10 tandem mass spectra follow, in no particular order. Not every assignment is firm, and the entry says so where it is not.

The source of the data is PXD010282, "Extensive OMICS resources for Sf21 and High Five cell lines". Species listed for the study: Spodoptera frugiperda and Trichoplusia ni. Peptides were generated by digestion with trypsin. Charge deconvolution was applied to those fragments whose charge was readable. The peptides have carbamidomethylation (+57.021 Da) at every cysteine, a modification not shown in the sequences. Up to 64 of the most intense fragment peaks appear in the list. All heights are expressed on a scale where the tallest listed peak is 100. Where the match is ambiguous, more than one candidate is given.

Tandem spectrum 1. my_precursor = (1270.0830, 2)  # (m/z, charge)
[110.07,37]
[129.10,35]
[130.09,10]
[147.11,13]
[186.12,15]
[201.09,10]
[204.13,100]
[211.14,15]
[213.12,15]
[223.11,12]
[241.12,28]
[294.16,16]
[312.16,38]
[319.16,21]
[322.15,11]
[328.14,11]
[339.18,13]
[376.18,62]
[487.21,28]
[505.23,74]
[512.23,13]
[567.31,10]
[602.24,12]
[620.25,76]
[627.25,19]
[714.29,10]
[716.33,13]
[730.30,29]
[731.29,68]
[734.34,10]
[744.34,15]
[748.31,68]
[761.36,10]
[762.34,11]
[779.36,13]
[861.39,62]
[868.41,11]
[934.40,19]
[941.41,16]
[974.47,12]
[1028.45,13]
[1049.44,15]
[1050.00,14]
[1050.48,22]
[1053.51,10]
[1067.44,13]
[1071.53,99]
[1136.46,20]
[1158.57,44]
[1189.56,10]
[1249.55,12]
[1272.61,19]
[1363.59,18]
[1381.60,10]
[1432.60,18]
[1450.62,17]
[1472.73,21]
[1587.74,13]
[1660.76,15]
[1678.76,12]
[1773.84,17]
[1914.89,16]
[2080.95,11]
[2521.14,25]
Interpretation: not identified

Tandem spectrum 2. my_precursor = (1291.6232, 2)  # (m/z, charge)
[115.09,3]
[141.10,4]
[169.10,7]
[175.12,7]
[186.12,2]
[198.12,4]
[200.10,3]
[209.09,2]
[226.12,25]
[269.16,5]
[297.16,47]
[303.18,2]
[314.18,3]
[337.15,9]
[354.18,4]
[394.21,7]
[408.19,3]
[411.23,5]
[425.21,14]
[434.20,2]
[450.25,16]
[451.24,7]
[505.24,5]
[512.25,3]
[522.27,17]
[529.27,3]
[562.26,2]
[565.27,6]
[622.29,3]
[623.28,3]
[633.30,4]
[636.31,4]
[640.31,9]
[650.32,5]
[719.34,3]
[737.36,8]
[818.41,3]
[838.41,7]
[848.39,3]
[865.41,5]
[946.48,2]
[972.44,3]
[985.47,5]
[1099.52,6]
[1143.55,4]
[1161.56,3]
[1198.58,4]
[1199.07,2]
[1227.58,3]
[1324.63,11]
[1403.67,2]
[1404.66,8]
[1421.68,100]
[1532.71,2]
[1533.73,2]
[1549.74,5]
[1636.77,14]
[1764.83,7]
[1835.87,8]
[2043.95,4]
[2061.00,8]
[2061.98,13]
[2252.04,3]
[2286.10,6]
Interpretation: PAQPQPQAQSQPPQNFTTADFQR
Chance of being right: 0.90
Cleavages seen: 20 of 22
Peak annotations:
[115.09,3] ?
[141.10,4] a_2
[169.10,7] b_2
[175.12,7] y_1
[186.12,2] ?
[198.12,4] internal-QP-CO
[200.10,3] internal-AQ
[209.09,2] ?
[226.12,25] internal-QP
[269.16,5] a_3
[297.16,47] b_3
[303.18,2] y_2
[314.18,3] ?
[337.15,9] ?
[354.18,4] internal-QPQ
[394.21,7] b_4
[408.19,3] ?
[411.23,5] ?
[425.21,14] internal-AQPQ
[434.20,2] ?
[450.25,16] y_3
[451.24,7] ?
[505.24,5] b_5-NH3
[512.25,3] internal-PQAQS
[522.27,17] b_5
[529.27,3] ?
[562.26,2] ?
[565.27,6] y_4
[622.29,3] ?
[623.28,3] ?
[633.30,4] ?
[636.31,4] y_5
[640.31,9] internal-PQAQSQ
[650.32,5] internal-PQPQAQ
[719.34,3] y_6-H2O
[737.36,8] y_6
[818.41,3] b_8
[838.41,7] y_7
[848.39,3] ?
[865.41,5] ?
[946.48,2] b_9
[972.44,3] ?
[985.47,5] y_8
[1099.52,6] y_9
[1143.55,4] y_20^2+
[1161.56,3] b_11
[1198.58,4] y_21-H2O^2+
[1199.07,2] y_21-NH3^2+
[1227.58,3] y_10
[1324.63,11] y_11
[1403.67,2] y_12-H2O
[1404.66,8] y_12-NH3
[1421.68,100] y_12
[1532.71,2] y_13-NH3
[1533.73,2] ?
[1549.74,5] y_13
[1636.77,14] y_14
[1764.83,7] y_15
[1835.87,8] y_16
[2043.95,4] y_18-NH3
[2061.00,8] ?
[2061.98,13] ?
[2252.04,3] ?
[2286.10,6] y_20

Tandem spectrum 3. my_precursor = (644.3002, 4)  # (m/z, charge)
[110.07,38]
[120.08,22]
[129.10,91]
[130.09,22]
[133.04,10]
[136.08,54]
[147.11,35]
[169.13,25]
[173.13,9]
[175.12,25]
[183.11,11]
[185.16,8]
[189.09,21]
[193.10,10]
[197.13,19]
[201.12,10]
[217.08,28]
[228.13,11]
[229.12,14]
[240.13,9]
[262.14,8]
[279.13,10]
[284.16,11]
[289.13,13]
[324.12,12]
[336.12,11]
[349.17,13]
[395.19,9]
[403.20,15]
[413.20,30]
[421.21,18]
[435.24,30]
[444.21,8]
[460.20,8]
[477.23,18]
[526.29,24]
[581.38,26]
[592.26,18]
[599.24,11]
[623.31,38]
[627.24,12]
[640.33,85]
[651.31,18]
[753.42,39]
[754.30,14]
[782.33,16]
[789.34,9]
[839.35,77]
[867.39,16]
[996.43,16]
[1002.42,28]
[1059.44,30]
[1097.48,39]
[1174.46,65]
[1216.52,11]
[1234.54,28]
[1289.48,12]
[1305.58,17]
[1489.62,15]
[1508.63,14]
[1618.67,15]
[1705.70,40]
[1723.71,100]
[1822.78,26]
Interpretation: none found

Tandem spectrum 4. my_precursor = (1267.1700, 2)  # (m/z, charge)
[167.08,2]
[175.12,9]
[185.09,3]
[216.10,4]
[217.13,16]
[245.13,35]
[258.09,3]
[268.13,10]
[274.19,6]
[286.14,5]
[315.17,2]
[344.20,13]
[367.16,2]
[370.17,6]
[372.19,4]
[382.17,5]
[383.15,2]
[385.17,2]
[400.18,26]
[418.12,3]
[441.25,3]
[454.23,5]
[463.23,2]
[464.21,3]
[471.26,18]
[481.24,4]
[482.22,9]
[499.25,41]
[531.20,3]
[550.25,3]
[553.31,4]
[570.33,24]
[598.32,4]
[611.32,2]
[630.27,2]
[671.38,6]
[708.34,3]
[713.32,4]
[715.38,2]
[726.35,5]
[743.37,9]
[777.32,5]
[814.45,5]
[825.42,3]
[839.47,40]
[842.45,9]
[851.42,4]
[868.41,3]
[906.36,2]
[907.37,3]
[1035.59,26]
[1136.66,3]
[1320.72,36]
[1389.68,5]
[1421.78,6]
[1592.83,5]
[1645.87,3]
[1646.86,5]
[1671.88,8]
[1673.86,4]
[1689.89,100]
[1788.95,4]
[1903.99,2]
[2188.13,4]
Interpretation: unidentified

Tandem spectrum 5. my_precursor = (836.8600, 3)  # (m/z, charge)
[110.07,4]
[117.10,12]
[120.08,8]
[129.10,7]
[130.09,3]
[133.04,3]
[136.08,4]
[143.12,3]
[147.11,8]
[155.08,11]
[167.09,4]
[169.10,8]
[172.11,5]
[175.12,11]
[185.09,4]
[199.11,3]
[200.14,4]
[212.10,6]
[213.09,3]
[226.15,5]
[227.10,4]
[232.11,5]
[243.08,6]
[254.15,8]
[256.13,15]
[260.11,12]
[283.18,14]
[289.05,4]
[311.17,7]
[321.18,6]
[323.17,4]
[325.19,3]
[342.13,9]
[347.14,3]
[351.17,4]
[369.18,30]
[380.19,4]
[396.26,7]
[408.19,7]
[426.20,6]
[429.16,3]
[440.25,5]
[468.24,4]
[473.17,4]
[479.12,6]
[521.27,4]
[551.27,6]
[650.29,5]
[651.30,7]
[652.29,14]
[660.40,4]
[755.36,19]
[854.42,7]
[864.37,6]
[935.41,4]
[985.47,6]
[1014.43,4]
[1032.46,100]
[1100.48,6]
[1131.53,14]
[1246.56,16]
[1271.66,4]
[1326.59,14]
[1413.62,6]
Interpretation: unidentified

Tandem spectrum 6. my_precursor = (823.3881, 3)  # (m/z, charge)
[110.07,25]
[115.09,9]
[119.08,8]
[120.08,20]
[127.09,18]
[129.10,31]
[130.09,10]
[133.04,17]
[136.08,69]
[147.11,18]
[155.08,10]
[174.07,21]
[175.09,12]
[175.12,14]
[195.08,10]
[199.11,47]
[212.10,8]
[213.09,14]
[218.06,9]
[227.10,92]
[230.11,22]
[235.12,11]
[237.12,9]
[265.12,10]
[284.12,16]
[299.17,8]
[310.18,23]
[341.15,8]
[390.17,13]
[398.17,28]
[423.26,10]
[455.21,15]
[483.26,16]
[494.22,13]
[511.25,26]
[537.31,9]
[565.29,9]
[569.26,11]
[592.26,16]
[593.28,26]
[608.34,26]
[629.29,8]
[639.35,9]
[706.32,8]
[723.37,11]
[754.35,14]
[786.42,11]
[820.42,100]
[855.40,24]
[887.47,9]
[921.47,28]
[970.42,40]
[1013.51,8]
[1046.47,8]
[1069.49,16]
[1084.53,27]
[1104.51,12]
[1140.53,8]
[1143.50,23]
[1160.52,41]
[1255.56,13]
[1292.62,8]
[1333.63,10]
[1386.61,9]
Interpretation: no reliable match

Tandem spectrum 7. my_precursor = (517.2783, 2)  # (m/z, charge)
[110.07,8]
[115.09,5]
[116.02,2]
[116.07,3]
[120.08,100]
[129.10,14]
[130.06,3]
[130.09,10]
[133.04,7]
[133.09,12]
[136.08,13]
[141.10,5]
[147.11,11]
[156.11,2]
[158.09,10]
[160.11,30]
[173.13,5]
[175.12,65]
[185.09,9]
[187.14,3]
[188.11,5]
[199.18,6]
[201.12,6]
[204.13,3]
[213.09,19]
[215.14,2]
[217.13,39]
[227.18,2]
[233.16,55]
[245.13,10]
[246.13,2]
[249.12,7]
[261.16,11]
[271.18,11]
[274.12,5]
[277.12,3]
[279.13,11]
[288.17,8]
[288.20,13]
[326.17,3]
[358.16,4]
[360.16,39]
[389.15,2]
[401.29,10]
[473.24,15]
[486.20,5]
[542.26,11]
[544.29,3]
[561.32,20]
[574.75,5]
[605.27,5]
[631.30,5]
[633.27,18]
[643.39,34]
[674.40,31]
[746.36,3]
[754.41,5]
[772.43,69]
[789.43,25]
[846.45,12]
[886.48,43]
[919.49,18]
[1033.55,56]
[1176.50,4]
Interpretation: CRRCLLR
Chance of being right: 0.65
Peak annotations:
[110.07,8] ?
[115.09,5] ?
[116.02,2] ?
[116.07,3] ?
[120.08,100] ?
[129.10,14] ?
[130.06,3] ?
[130.09,10] ?
[133.04,7] a_1
[133.09,12] ?
[136.08,13] ?
[141.10,5] ?
[147.11,11] ?
[156.11,2] ?
[158.09,10] y_1-NH3
[160.11,30] ?
[173.13,5] ?
[175.12,65] y_1
[185.09,9] ?
[187.14,3] ?
[188.11,5] ?
[199.18,6] ?
[201.12,6] ?
[204.13,3] ?
[213.09,19] ?
[215.14,2] ?
[217.13,39] ?
[227.18,2] ?
[233.16,55] ?
[245.13,10] ?
[246.13,2] ?
[249.12,7] ?
[261.16,11] ?
[271.18,11] y_2-NH3
[274.12,5] ?
[277.12,3] ?
[279.13,11] ?
[288.17,8] ?
[288.20,13] y_2
[326.17,3] ?
[358.16,4] ?
[360.16,39] ?
[389.15,2] ?
[401.29,10] y_3
[473.24,15] b_3
[486.20,5] ?
[542.26,11] ?
[544.29,3] y_4-NH3
[561.32,20] y_4
[574.75,5] ?
[605.27,5] a_4
[631.30,5] ?
[633.27,18] b_4
[643.39,34] ?
[674.40,31] ?
[746.36,3] b_5
[754.41,5] ?
[772.43,69] ?
[789.43,25] ?
[846.45,12] ?
[886.48,43] ?
[919.49,18] ?
[1033.55,56] precursor
[1176.50,4] ?

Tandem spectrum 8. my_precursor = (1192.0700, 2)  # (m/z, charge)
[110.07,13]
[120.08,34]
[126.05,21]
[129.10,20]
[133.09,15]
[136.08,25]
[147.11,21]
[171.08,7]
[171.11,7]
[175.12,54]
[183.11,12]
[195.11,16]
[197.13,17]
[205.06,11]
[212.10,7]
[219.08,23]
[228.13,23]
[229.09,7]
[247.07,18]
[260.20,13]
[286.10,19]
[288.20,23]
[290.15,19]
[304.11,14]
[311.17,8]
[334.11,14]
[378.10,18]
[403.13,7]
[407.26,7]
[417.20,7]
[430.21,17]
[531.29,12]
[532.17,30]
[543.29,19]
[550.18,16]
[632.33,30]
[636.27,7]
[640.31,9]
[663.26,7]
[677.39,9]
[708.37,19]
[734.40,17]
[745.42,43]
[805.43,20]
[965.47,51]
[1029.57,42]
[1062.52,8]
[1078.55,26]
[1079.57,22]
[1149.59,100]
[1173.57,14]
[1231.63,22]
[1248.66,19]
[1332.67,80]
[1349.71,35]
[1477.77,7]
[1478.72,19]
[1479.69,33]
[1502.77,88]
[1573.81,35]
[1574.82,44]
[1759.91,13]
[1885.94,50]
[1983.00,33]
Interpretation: no reliable match

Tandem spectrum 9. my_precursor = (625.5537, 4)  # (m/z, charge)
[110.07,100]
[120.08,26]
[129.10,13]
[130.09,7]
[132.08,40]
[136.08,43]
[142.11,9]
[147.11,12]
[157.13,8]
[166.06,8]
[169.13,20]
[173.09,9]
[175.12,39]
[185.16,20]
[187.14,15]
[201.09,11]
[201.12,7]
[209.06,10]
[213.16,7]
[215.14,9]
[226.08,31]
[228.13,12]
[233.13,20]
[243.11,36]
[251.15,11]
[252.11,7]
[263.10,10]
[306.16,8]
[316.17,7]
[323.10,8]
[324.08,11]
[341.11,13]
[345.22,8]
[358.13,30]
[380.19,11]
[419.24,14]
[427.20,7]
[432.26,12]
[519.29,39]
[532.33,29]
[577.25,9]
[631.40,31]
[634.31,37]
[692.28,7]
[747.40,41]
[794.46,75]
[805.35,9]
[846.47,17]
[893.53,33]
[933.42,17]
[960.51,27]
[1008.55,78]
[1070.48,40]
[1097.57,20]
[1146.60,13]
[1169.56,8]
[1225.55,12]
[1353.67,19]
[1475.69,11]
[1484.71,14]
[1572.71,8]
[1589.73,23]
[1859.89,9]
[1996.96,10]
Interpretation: M(+15.99)LEIHYDNQELHNVLDSSGIR
Chance of being right: 0.99
Cleavages seen: 11 of 20
Peak annotations:
[110.07,100] imm(H)
[120.08,26] ?
[129.10,13] ?
[130.09,7] ?
[132.08,40] ?
[136.08,43] imm(Y)
[142.11,9] ?
[147.11,12] ?
[157.13,8] ?
[166.06,8] ?
[169.13,20] ?
[173.09,9] ?
[175.12,39] y_1
[185.16,20] ?
[187.14,15] ?
[201.09,11] ?
[201.12,7] ?
[209.06,10] ?
[213.16,7] ?
[215.14,9] ?
[226.08,31] ?
[228.13,12] ?
[233.13,20] a_2
[243.11,36] ?
[251.15,11] ?
[252.11,7] ?
[263.10,10] ?
[306.16,8] ?
[316.17,7] ?
[323.10,8] ?
[324.08,11] ?
[341.11,13] ?
[345.22,8] y_3
[358.13,30] internal-DNQ
[380.19,11] internal-EIH
[419.24,14] ?
[427.20,7] ?
[432.26,12] y_4
[519.29,39] y_5
[532.33,29] ?
[577.25,9] ?
[631.40,31] ?
[634.31,37] y_6
[692.28,7] ?
[747.40,41] y_7
[794.46,75] ?
[805.35,9] ?
[846.47,17] y_8
[893.53,33] ?
[933.42,17] ?
[960.51,27] y_9
[1008.55,78] ?
[1070.48,40] ?
[1097.57,20] y_10
[1146.60,13] ?
[1169.56,8] ?
[1225.55,12] b_10-CH4SO
[1353.67,19] ?
[1475.69,11] b_12-CH4SO
[1484.71,14] ?
[1572.71,8] ?
[1589.73,23] b_13-CH4SO
[1859.89,9] y_16
[1996.96,10] y_17

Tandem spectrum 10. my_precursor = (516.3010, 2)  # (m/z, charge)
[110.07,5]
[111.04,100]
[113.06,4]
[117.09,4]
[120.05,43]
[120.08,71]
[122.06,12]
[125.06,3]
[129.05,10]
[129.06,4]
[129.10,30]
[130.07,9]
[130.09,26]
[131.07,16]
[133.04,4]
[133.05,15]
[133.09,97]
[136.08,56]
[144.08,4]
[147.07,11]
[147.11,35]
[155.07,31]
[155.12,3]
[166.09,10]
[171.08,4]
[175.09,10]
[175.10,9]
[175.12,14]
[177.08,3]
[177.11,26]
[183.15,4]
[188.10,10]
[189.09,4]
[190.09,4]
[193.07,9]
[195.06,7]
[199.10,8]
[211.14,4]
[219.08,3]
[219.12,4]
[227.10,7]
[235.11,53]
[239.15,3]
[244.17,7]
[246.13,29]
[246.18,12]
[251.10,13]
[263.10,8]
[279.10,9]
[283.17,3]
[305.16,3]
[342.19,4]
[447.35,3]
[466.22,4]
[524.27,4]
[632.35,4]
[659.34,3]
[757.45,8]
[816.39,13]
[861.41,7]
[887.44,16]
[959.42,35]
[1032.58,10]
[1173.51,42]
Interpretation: no peptide assigned